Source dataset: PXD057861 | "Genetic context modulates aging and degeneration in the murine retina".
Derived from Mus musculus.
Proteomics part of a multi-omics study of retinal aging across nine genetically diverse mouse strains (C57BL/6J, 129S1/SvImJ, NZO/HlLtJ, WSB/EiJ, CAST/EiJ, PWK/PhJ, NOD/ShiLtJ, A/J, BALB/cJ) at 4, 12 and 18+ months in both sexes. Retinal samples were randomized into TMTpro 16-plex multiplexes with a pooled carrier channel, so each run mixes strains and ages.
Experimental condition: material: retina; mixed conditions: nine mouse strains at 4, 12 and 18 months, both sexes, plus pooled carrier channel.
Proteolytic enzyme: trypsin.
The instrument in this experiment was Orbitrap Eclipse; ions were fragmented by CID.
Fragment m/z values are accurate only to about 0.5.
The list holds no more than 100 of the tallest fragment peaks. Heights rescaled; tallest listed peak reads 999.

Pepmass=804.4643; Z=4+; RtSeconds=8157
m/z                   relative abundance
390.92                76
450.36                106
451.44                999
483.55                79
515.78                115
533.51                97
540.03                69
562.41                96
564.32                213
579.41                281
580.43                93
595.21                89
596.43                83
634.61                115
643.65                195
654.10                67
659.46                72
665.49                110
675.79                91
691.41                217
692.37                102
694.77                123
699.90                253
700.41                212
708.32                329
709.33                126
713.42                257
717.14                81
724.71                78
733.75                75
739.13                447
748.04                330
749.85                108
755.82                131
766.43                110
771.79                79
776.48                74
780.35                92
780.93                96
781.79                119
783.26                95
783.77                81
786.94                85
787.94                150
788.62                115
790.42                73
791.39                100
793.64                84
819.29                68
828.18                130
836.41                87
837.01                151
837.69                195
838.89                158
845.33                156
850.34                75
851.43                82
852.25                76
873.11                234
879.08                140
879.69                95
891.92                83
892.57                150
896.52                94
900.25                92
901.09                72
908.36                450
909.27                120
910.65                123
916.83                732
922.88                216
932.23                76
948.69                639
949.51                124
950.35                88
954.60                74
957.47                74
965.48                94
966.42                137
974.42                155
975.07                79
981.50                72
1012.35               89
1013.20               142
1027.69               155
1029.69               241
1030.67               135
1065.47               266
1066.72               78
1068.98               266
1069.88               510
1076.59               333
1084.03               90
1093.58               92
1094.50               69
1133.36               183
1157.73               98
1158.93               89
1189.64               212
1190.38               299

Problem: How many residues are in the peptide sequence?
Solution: Length: 21 residues.

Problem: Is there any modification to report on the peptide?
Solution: Yes, it carries a TMTpro tag on the N-terminus and a TMTpro tag on K21.

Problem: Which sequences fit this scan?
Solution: (tmtpro)-LQLEQIQQLQQQLQLQLEEQK(tmtpro) (confidence 99%)

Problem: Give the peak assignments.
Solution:
m/z 451.44: y1+
m/z 916.83: b5+
m/z 948.69: b13++
m/z 708.32: y3+
m/z 579.41: y2+
m/z 1029.69: b6+ or y14++
m/z 837.69: y4+
m/z 1133.36: b16++
m/z 845.33: y11++
m/z 828.18: b11++
m/z 709.33: y3+ isotope
m/z 788.62: b4+
m/z 1157.73: b7+
m/z 780.93: y10++
m/z 580.43: y2+ isotope
m/z 1158.93: b7+ isotope
m/z 659.46: b3+
m/z 540.03: y6++

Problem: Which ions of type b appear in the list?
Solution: b3, b4, b5, b7, b11, b13 and b16.

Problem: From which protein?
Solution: Protein bassoon (Bsn, O88737), residues 2458 to 2478.

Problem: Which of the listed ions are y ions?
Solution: y1, y2, y3, y4, y6, y10 and y11.

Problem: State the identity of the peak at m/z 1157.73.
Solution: The m/z 1157.73 peak is b7+, meaning the first 7 residues (LQLEQIQ), charge 1+.